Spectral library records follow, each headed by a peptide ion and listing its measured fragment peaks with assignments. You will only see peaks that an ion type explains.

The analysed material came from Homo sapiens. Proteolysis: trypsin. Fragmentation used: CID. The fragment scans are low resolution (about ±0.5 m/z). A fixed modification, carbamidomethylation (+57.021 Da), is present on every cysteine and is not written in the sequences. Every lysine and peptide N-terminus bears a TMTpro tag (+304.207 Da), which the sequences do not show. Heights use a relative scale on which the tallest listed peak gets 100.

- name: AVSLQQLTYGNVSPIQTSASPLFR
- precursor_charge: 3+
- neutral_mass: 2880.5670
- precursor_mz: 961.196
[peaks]
	376.27 : 2 <b1>
	475.40 : 6 <b2>
	532.39 : 28 <y4>
	533.36 : 9 <y4 isotope>
	562.37 : 3 <b3>
	619.38 : 23 <y5>
	620.37 : 9 <y5 isotope>
	652.39 : 8 <y12++>
	675.47 : 5 <b4>
	690.43 : 7 <y6>
	777.50 : 12 <y7>
	778.41 : 5 <y7 isotope>
	789.96 : 100 <b12++>
	803.57 : 7 <b5>
	833.43 : 9 <b13++>
	878.48 : 10 <y8>
	879.46 : 5 <y8 isotope>
	919.52 : 3 <y17++>
	931.64 : 7 <b6>
	932.53 : 3 <b6 isotope>
	938.54 : 3 <b15++>
	1006.58 : 10 <y9>
	1007.56 : 6 <y9 isotope>
	1044.70 : 20 <b7>
	1045.68 : 7 <b7 isotope>
	1053.11 : 7 <b17++>
	1127.78 : 3 <b8-H2O>
	1145.75 : 11 <b8>
	1146.72 : 6 <b8 isotope>
	1175.65 : 5 <b20++>
	1216.72 : 27 <y11>
	1217.72 : 23 <y11 isotope>
	1285.75 : 5 <y12-H2O>
	1290.74 : 4 <b9-H2O>
	1303.74 : 62 <y12>
	1308.77 : 12 <b9>
	1309.79 : 7 <b9 isotope>
	1365.79 : 4 <b10>
	1366.80 : 3 <b10 isotope>
	1402.85 : 3 <y13>
	1573.86 : 4 <y15>
	1578.94 : 16 <b12>
	1579.95 : 14 <b12 isotope>
	1666.00 : 6 <b13>
Estimated confidence: firm, 99%

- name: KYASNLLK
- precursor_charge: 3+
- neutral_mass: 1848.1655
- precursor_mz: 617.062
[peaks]
	450.76 : 23 <b2++>
	451.28 : 100 <y1>
	452.28 : 14 <y1 isotope>
	486.29 : 48 <b3++>
	529.83 : 29 <b4++>
	564.39 : 84 <y2>
	565.29 : 19 <y2 isotope>
	586.83 : 71 <b5++>
	611.22 : 46 <precursor-H2O+++>
	643.32 : 92 <b6++>
	677.43 : 20 <y3>
	699.85 : 70 <b7++>
	737.46 : 7 <b1>
	791.49 : 25 <y4>
	792.48 : 6 <y4 isotope>
	878.50 : 33 <y5>
	879.56 : 8 <y5 isotope>
	949.54 : 10 <y6>
	1112.62 : 16 <y7>
	1398.83 : 7 <b7>
Estimated confidence: firm, 99%

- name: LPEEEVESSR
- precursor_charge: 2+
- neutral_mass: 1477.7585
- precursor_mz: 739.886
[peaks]
	349.22 : 8 <y3>
	390.34 : 16 <a1>
	418.30 : 48 <b1>
	419.25 : 4 <b1 isotope>
	577.32 : 15 <y5>
	578.33 : 2 <y5 isotope>
	644.41 : 8 <b3>
	706.42 : 10 <y6>
	707.39 : 2 <y6 isotope>
	730.90 : 11 <precursor-H2O++>
	773.47 : 8 <b4>
	774.45 : 1 <b4 isotope>
	835.46 : 11 <y7>
	836.36 : 2 <y7 isotope>
	902.57 : 15 <b5>
	1001.63 : 5 <b6>
	1043.52 : 2 <y9-H2O>
	1061.54 : 100 <y9>
	1062.48 : 29 <y9 isotope>
	1130.64 : 14 <b7>
	1131.64 : 3 <b7 isotope>
	1217.68 : 2 <b8>
	1304.64 : 2 <b9>
Estimated confidence: firm, 99%

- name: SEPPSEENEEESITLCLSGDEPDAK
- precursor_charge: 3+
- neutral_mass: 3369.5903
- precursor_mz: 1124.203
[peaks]
	392.29 : 8 <b1>
	451.35 : 18 <y1>
	521.31 : 45 <b2>
	522.42 : 31 <y2>
	734.49 : 100 <y4>
	735.45 : 38 <y4 isotope>
	802.46 : 4 <b5>
	805.46 : 4 <y12++>
	815.95 : 4 <b12-H2O++>
	845.43 : 7 <y5-H2O>
	863.50 : 22 <y5>
	864.30 : 5 <y5 isotope>
	872.45 : 23 <b13-H2O++>
	922.92 : 9 <b14-H2O++>
	931.51 : 6 <b6>
	931.94 : 14 <b14++>
	978.56 : 23 <y6>
	979.48 : 24 <b15-H2O++>
	1017.50 : 6 <y7-H2O>
	1034.62 : 6 <y16++>
	1035.60 : 50 <y7>
	1059.47 : 10 <b16-H2O++>
	1068.60 : 5 <b16++>
	1104.65 : 8 <y8-H2O>
	1168.59 : 8 <b18++>
	1174.53 : 4 <b8>
	1235.72 : 11 <y9>
	1236.62 : 7 <y9 isotope>
	1303.75 : 7 <b9>
	1304.63 : 6 <b9 isotope>
	1319.17 : 7 <b21++>
	1395.74 : 22 <y10>
	1396.75 : 21 <y10 isotope>
	1432.74 : 7 <b10>
	1561.74 : 15 <b11>
	1562.74 : 9 <b11 isotope>
	1591.81 : 6 <y12-H2O>
	1609.94 : 11 <y12>
	1610.87 : 4 <y12 isotope>
	1761.83 : 33 <b13>
	1762.92 : 30 <b13 isotope>
	1862.94 : 5 <b14>
	1975.98 : 18 <b15>
	1976.91 : 21 <b15 isotope>
Estimated confidence: firm, 99%